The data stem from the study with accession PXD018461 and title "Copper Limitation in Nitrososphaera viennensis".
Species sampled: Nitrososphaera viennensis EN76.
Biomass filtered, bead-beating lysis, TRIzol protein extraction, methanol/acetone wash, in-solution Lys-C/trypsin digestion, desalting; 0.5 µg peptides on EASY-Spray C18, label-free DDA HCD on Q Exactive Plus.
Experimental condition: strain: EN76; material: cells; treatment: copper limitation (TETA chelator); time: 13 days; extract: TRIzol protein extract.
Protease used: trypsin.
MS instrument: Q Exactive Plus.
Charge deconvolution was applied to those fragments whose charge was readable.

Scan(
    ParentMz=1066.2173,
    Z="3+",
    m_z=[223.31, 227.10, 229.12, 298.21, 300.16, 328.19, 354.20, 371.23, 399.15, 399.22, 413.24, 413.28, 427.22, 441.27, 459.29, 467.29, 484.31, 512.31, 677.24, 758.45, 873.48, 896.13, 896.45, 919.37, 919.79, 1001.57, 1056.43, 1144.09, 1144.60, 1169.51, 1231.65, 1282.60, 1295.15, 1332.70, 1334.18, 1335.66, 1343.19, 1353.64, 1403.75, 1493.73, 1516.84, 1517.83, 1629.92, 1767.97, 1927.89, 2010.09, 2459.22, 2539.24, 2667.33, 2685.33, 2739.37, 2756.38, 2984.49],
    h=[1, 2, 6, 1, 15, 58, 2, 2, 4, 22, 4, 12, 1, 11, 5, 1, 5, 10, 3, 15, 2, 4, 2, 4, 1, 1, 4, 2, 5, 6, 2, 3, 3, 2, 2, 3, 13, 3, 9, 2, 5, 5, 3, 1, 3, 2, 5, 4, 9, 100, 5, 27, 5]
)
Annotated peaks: [(459.29, "y4+"), (758.45, "y7+ +GNK"), (873.48, "y8+ +D"), (1001.57, "y9+ +K"), (1231.65, "y11+ +TE"), (1332.70, "y12+ +T"), (1403.75, "y13+ +A"), (1516.84, "y14+ +I"), (1629.92, "y15+ +I"), (1144.09, "y20++"), (2459.22, "y22+ +GD"), (2685.33, "y24+ +PE"), (1343.19, "y24++"), (2756.38, "y25+ +A"), (2984.49, "y27+ +DI"), (328.19, "b3+ +LVD"), (441.27, "b4+ +I"), (512.31, "b5+ +A"), (371.23, "y3-NH3+"), (2667.33, "y24-H2O+"), (1334.18, "y24-H2O++"), (2739.37, "y25-NH3+"), (484.31, "a5+"), (227.10, "internal PE"), (229.12, "internal DI"), (298.21, "internal IIA"), (300.16, "internal DIA"), (399.15, "internal PEGD"), (399.22, "internal VDIA"), (677.24, "internal PEGDYD"), (1144.60, "y20++ 13C")]
Best hit: LVDIAPEGDYDIEHIIATTEKDGNKAQLK, 99%
PTMs: none | Formula: C140H226N36O49 | Precursor mass error: +0.0 ppm | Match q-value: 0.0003 | Species: Nitrososphaera viennensis | Residues the ladder does not order: L1-V2, P6-E7, G8-D9, Y10-H14, T19-E20, G23-K25, A26-K29